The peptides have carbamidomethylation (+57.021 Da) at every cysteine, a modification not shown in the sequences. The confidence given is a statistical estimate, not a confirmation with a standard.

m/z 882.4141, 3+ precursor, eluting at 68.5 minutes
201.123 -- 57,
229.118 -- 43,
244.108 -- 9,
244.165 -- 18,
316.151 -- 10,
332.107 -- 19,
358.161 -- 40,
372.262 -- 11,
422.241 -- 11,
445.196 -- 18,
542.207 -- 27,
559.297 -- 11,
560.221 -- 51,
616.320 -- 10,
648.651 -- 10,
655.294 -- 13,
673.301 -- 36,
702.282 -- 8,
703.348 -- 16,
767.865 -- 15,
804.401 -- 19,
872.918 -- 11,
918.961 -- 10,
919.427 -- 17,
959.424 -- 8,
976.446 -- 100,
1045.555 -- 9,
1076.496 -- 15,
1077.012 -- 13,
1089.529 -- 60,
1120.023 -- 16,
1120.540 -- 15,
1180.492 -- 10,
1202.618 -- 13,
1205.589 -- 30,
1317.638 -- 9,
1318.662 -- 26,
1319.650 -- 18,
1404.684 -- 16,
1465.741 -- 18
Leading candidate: YGWSADESGQVFICSQEESIKPK
ID confidence: 90%
Lower-ranked matches: none in contention
Calculated monoisotopic mass: 2644.2115 Da | Mass error: +3.4 ppm | Bond coverage: 9 of 22 | Measured neutral mass: 2644.220 Da | Order not fixed by the main ion series: Y1-W3, A5-E7, S8-V11, S15-I20, P22-K23
Fragment ions:
1205.589  y10
1318.662  y11
244.165  y2
1465.741  y12
1120.023  y20++
1076.496  y19++
372.262  y3
918.961  y16++
1180.492  b11
1045.555  y9

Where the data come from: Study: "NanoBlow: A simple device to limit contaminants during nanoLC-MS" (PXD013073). Material from Mus musculus was analysed. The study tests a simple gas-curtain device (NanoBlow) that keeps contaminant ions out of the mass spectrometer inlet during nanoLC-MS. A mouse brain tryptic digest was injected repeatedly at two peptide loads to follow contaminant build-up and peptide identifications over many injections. Conditions of this sample: material: brain tryptic digest; dose: 100 ng peptide injected. Protease for the digest: trypsin. Recorded with HCD fragmentation (instrument: Q Exactive).